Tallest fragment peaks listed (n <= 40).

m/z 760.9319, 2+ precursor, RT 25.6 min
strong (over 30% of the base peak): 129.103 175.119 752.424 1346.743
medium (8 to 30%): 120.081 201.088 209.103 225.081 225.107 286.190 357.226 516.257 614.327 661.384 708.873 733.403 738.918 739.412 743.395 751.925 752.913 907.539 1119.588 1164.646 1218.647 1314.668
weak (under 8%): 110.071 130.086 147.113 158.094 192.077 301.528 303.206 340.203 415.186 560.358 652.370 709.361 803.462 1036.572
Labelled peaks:
  175.119 y1 +R
  560.358 y5
  907.539 y8 +FVT
  1036.572 y9 +E
  1164.646 y10 +Q
  357.226 b3 +VTR
  614.327 b5 +QE
  1119.588 b10
  1218.647 b11 +V
  1346.743 b12 +K
  158.094 y1-NH3
  286.190 y2-NH3
  652.370 y11-NH3(2+)
  340.203 b3-NH3
  743.395 b6-H2O
  516.257 b9-NH3(2+)
  751.925 prec-H2O(2+)
  752.424 prec-NH3(2+)
  120.081 imm(F)
Shortlist:
* VTRQEFVTSAVKR (99%)
PTMs: none | Chemical formula: C66H113N21O20 | Precursor error: +1.4 ppm | Intensity explained: 59% | Cleavages seen: 7 of 12 | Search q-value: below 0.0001 | Order not shown by the fragments: V1-R3, F6-T8, S9-A10

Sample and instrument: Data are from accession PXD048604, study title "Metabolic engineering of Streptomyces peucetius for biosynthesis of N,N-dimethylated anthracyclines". Sample origin: Streptomyces peucetius subsp. caesius. The protease used was trypsin. Mass spectrometer: Q Exactive HF. Fragmentation method: HCD.